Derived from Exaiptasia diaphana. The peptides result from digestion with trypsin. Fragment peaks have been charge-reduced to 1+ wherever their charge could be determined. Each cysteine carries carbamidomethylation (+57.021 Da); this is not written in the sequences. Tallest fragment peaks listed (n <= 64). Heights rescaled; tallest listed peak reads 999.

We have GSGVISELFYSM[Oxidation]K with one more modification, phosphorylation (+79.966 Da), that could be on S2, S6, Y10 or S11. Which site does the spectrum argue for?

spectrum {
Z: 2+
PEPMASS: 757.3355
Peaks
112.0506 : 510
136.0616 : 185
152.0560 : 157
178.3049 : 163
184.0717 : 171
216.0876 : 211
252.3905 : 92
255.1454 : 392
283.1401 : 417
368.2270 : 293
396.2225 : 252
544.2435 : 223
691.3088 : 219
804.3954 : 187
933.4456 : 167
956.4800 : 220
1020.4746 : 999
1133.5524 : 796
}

Modification site S2, peptide GS[Phospho]GVISELFYSM[Oxidation]K. When tested against y8 at 1020.4746 and y9 at 1133.5524, the placement at S2 holds and the placement at S6 does not. There is a fit between y4 at 544.2435, y8 at 1020.4746 and y9 at 1133.5524 and S2, and none between y4 at 544.2435, y8 at 1020.4746 and y9 at 1133.5524 and Y10. S2 accounts for y4 at 544.2435, y8 at 1020.4746 and y9 at 1133.5524, which S11 cannot do.

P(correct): 99%
Annotated peaks: {"y8": 1020.4746, "y9": 1133.5524, "b4-H3PO4": 283.1401, "b5-H3PO4": 396.2225, "y4": 544.2435, "y5": 691.3088, "y6": 804.3954, "b3-H3PO4": 184.0717, "y7": 933.4456}